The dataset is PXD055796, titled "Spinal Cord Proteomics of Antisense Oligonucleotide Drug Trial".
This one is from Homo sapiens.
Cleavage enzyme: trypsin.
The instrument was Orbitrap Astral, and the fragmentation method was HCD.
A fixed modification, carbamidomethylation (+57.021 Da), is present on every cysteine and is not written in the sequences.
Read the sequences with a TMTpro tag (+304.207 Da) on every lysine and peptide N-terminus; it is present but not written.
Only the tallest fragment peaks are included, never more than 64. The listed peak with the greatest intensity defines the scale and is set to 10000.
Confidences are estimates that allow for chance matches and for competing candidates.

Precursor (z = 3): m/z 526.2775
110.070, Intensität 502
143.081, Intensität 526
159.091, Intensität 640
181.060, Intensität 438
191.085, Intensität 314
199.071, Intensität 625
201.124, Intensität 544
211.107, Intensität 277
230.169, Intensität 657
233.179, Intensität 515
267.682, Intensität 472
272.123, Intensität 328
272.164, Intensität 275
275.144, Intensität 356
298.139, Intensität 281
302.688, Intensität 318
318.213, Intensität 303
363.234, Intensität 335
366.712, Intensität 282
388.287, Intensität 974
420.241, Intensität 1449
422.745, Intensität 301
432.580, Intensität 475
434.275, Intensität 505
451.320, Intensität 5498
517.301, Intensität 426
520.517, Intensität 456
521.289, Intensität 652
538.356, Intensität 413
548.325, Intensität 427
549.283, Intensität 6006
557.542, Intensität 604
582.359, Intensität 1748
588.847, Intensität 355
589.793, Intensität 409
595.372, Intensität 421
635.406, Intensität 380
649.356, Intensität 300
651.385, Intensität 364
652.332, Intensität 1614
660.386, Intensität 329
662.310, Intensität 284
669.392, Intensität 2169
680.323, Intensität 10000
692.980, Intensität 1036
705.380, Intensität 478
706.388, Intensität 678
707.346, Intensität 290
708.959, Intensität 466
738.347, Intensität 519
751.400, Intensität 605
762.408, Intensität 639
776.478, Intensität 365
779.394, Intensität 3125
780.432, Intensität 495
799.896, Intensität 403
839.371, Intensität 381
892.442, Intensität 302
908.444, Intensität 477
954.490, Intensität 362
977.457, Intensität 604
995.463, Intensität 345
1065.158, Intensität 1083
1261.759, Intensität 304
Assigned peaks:
451.32	y1 +K
582.36	y2 +M
669.39	y3 +S
420.24	b1 +D
549.28	b2 +E
680.32	b3 +M
779.39	b4 +V
995.46	b6 +ES
651.39	y3-H2O
662.31	b3-H2O
977.46	b6-H2O
521.29	a2
652.33	a3
751.40	a4
Assignment: DEMVESMK, probability 0.99
PTMs: only the fixed ones
Elemental formula: C54[13C]14H115N11[15N]4O22S2
Intensity explained: 60%
Bonds covered: 7 of 7
Termini: one end was not made by the enzyme